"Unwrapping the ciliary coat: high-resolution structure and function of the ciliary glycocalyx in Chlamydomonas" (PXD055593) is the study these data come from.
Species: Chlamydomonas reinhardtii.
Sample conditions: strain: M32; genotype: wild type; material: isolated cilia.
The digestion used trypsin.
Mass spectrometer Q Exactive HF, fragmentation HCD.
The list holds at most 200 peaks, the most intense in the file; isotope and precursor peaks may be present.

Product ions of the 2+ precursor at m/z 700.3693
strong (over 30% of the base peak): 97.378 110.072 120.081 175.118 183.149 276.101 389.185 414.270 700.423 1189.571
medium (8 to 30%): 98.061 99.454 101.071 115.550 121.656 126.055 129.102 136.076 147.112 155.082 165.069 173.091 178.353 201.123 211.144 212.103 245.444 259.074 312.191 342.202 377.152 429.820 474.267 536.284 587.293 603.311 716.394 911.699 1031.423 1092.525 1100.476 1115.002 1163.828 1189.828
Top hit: LPPNFDIEAVER
Posterior probability: 0.99
Also possible: nothing close
Mods: none
Calculated mass: 1398.7143 Da
Precursor error: +6.9 ppm
Intensity explained: 27%
Fragment assignments:
175.118: y1
183.149: a2
1189.571: y10
120.081: immonium F
716.394: y6
211.144: b2
1092.525: y9
474.267: y4
603.311: y5